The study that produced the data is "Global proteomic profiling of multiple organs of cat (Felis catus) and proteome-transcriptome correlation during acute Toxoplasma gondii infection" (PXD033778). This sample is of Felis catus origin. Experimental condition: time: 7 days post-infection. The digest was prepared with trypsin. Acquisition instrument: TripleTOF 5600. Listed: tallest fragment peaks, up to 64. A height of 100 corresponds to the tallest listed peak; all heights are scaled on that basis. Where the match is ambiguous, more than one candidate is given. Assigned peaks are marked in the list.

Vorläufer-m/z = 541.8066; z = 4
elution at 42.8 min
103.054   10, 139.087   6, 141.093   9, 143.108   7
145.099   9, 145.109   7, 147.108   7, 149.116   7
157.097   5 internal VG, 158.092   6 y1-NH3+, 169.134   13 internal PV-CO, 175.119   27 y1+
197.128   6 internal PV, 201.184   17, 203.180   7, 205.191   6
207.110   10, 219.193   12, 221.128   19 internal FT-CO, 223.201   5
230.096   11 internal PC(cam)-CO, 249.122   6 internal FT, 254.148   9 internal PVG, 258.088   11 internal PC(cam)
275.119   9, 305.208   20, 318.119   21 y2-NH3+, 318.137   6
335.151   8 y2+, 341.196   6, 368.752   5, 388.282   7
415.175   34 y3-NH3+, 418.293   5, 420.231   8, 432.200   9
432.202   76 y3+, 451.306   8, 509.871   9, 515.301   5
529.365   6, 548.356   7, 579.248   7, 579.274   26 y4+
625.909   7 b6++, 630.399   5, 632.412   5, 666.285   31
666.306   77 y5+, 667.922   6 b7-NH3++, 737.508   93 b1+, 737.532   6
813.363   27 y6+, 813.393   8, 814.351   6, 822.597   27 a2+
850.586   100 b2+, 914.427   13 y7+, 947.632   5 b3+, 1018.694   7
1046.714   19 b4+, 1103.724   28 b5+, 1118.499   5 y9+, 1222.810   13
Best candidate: (itraq8)-K(itraq8)LPVGFTFSFPC(cam)R (confidence 99%)
PTMs: an iTRAQ 8-plex tag on the N-terminus, an iTRAQ 8-plex tag on K1 and carbamidomethylation on C12; Theoretical neutral mass: 2163.2124 Da; Error: -7.0 ppm; Backbone bonds with an ion: 12 of 12; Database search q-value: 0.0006; Protein match: hexokinase (HK1, A0ABI7Y7U3); Residues: 286-298; Order taken from the database: none